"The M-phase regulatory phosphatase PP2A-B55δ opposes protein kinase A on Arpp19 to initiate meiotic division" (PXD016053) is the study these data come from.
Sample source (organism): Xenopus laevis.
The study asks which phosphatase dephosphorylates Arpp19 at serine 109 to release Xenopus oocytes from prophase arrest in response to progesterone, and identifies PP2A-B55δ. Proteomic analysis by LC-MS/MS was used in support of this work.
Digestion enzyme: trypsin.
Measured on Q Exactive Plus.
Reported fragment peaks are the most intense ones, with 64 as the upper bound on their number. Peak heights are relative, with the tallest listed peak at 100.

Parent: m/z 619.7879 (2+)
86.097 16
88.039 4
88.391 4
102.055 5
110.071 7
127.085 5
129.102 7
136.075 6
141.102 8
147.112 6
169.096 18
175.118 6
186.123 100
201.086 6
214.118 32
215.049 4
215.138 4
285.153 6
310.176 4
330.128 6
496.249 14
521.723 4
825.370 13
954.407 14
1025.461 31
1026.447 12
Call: NVAEAEEWYK
Confidence in the match: 99%
Modifications: none
Calculated monoisotopic mass: 1237.5615 Da
Explained intensity: 73%
Protein: Desmin (des, P23239)
Residues: 276-285
Protein's organism: Xenopus laevis
Residues the ladder does not order: N1-V2, A5-E7
Explained peaks:
102.055: imm. E
129.102: y1-18
136.075: imm. Y
147.112: y1
186.123: a2
201.086: AE internal
214.118: b2
285.153: b3
310.176: y2
330.128: EAE internal
496.249: y3
825.370: y6
954.407: y7
1025.461: y8